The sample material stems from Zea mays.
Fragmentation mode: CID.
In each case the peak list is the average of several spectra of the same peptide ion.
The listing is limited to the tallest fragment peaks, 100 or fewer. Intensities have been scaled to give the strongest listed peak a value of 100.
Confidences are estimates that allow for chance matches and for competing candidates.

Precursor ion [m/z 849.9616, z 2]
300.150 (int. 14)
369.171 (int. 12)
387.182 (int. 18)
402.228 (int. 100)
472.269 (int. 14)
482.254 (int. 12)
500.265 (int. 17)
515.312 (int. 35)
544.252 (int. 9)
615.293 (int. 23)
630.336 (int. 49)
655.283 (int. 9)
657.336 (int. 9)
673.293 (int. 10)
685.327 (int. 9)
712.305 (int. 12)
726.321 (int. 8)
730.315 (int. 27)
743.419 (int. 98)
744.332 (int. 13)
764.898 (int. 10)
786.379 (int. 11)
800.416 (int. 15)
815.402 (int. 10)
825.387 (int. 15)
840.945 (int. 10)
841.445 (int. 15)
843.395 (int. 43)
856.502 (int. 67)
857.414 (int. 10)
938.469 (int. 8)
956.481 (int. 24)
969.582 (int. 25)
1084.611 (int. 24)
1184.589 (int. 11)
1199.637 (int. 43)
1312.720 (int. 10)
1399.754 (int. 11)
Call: VAESLDDLILDIPSAK
Conf.: 99%
Other possibilities: nothing close
Modifications: none
Calculated monoisotopic mass: 1697.9087 Da
Matched intensity: 90%
Cleavages seen: 12 of 15
Order taken from the database: P13-K16
Matched peaks: [(300.150, "b3+"), (369.171, "b4-H2O+"), (387.182, "b4+"), (402.228, "y4+"), (472.269, "a5+"), (482.254, "b5-H2O+"), (500.265, "b5+"), (515.312, "y5+"), (615.293, "b6+"), (630.336, "y6+"), (712.305, "b7-H2O+"), (730.315, "b7+"), (743.419, "y7+"), (764.898, "y14++"), (800.416, "y15++"), (815.402, "a8+"), (825.387, "b8-H2O+"), (840.945, "precursor-H2O++"), (841.445, "precursor-NH3++"), (843.395, "b8+"), (856.502, "y8+"), (938.469, "b9-H2O+"), (956.481, "b9+"), (969.582, "y9+"), (1084.611, "y10+"), (1184.589, "b11+"), (1199.637, "y11+"), (1312.720, "y12+"), (1399.754, "y13+")]